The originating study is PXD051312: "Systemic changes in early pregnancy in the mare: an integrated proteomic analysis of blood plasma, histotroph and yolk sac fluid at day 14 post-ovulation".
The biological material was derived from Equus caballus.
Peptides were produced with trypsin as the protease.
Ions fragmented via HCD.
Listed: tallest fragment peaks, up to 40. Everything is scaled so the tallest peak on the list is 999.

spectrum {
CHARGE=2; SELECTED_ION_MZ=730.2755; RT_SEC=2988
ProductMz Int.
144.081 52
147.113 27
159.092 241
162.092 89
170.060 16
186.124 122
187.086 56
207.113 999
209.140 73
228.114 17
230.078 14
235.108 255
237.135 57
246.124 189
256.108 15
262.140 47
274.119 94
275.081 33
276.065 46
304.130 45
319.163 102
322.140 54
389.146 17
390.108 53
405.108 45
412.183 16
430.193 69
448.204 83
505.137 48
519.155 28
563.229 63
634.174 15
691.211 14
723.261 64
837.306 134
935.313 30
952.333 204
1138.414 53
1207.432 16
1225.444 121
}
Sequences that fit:
* SFSWDNC(cam)DEGKD (0.99)
Mods: carbamidomethylation on C7 | Formula: C60H82N16O25S | Calculated mass: 1458.5358 Da | Precursor mass error: +0.5 ppm | Matched intensity: 88% | Bond coverage: 9 of 11 | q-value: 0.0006 | From protein: GM2 activator protein (GM2A, Q3S4D6) | Protein positions: 33-44 | Protein's organism: Equus caballus | Measured neutral mass: 1458.536 Da | Stretches of unproven order: S1-F2, K11-D12
Peak assignments: 262.140 = y2, 319.163 = y3, 448.204 = y4, 563.229 = y5, 723.261 = y6, 837.306 = y7, 952.333 = y8, 1138.414 = y9, 1225.444 = y10, 235.108 = b2, 322.140 = b3, 430.193 = y4-H2O, 935.313 = y8-NH3, 1207.432 = y10-H2O, 304.130 = b3-H2O, 207.113 = a2, 186.124 = internal GK, 230.078 = internal DN, 246.124 = internal SW-CO, 256.108 = internal SW-H2O, 274.119 = internal SW, 275.081 = internal NC(cam), 276.065 = internal C(cam)D, 389.146 = internal SWD, 390.108 = internal DNC(cam), 405.108 = internal C(cam)DE, 505.137 = internal DNC(cam)D, 159.092 = imm(W)